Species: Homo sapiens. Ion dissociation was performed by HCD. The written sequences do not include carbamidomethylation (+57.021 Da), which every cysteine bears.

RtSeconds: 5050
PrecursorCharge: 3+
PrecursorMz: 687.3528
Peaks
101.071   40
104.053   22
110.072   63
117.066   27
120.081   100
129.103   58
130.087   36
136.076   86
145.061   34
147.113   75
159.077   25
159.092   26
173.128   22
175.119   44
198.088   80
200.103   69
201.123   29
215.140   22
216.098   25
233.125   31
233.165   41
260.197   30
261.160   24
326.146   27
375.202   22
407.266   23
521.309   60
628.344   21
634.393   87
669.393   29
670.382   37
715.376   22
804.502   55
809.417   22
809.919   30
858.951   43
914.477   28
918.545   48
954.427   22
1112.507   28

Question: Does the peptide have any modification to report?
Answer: None to report.

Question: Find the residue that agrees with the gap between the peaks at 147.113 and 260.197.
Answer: The distance between the peaks is 113.084, which fits the residue mass of leucine or isoleucine (L/I), 113.084.

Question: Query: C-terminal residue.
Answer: Lysine, written K.

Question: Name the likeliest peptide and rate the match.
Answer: {"GSAQVTSHDASTNGLINFIK": "near certain, 99%"}

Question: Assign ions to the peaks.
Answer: y1 (147.113); y2 (260.197); y3 (407.266); y4 (521.309); y4^2+ (261.160); y5 (634.393); y7 (804.502); y8 (918.545); y13^2+ (715.376); y15^2+ (809.417); y16^2+ (858.951); b2 (145.061); b3 (216.098); b10 (954.427); y1-18 (129.103); y1-17 (130.087); b3-18 (198.088); b4-18 (326.146); a2 (117.066); int. SA (159.077); int. VT-28 (173.128); int. AQ (200.103); int. VT (201.123); int. INF (375.202); imm(Q) (101.071); imm(H) (110.072); imm(F) (120.081); y15^2+ iso1 (809.919)

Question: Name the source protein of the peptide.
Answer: Glucose-6-phosphate isomerase (GPI, P06744), residues 531 to 550.

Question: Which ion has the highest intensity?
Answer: The peak at m/z 120.081 is assigned to imm(F), which represents the immonium ion of phenylalanine.

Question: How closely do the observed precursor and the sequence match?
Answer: That is an error of +1.5 ppm, since the calculated m/z is 687.3518.

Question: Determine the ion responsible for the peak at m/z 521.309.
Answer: m/z: 521.309 | Ion: y4 | Description: the last 4 residues (NFIK), charge 1+